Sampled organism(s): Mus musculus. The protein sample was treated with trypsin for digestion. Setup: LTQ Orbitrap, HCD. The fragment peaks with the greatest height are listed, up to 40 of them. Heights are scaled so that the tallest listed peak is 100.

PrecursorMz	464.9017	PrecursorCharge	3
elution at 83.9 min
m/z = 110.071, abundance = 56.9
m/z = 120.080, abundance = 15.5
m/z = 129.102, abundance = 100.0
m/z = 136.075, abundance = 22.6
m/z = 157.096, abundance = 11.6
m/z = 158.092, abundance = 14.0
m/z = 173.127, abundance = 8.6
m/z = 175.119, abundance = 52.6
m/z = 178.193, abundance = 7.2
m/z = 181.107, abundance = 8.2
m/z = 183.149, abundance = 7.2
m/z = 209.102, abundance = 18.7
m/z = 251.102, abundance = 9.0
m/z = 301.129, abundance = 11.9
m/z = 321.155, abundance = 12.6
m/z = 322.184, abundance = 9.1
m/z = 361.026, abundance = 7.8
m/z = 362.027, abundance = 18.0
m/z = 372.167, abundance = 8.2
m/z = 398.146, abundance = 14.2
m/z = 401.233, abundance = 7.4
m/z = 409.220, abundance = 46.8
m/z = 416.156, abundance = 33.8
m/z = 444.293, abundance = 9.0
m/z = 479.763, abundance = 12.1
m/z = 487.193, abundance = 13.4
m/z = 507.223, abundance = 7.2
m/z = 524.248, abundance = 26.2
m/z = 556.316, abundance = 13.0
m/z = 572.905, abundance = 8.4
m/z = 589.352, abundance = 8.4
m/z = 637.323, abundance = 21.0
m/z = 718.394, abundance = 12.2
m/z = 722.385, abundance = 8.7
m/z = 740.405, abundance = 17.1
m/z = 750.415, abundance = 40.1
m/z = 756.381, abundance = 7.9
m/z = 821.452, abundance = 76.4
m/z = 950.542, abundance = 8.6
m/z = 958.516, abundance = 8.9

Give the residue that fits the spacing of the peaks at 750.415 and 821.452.
Measured gap 71.037 versus residue mass 71.037: a match to alanine (A).

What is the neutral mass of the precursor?
1391.683 Da = 3 × (m/z − 1.00728).

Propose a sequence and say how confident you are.
GVDYHALLDAYR
Probability correct: 0.99

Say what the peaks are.
175.119: y1+, 409.220: y3+, 524.248: y4+, 637.323: y5+, 750.415: y6+, 821.452: y7+, 958.516: y8+, 479.763: y8++, 157.096: b2+, 756.381: b7+, 158.092: y1-NH3+, 321.155: y2-NH3+, 507.223: y4-NH3+, 129.102: a2+, 181.107: internal-HA-CO, 209.102: internal-HA, 301.129: internal-YH, 372.167: internal-YHA, 416.156: internal-DYH, 487.193: internal-DYHA, 110.071: immonium H, 136.075: immonium Y